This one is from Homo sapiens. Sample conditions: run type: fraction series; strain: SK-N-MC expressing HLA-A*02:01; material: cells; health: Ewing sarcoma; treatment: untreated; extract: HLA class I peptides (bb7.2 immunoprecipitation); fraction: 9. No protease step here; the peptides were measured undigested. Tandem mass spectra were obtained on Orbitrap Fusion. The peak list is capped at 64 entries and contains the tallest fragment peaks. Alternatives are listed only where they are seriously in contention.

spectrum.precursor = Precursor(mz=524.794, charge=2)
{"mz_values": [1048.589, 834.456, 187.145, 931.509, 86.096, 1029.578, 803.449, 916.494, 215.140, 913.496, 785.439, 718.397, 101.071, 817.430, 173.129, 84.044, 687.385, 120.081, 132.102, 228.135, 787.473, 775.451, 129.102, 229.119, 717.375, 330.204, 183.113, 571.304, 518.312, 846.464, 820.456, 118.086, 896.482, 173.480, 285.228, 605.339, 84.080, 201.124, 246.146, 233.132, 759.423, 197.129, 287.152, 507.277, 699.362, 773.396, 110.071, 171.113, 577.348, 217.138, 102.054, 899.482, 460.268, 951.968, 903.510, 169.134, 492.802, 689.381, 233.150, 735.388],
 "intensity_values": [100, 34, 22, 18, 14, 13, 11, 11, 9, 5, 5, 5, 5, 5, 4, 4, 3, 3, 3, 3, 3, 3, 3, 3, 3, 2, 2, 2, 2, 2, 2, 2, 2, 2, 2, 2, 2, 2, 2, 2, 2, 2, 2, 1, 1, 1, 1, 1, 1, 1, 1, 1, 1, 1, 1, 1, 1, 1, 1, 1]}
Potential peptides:
- TLFRSPTQV 0.99
PTMs: none
Formula: C47H77N13O14
Theoretical neutral mass: 1047.5713 Da
Intensity explained: 75%
Cleavages seen: 6 of 8
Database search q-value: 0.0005
Protein: PCNA-interacting partner (PARPBP, Q9NWS1)
Location: 392-400
Taxon: Homo sapiens
Precursor neutral mass: 1047.573 Da
Order not shown by the fragments: T1-L2, P6-T7
Fragment matches: 118.086 y1 | 246.146 y2 | 687.385 y6 | 834.456 y7 | 215.140 b2 | 518.312 b4 | 605.339 b5 | 803.449 b7 | 931.509 b8 | 228.135 y2-H2O | 229.119 y2-NH3 | 817.430 y7-NH3 | 197.129 b2-H2O | 785.439 b7-H2O | 913.496 b8-H2O | 187.145 a2 | 577.348 a5 | 775.451 a7 | 903.510 a8 | 1048.589 p | 84.044 immonium Q-NH3 | 86.096 immonium L/I | 101.071 immonium Q | 120.081 immonium F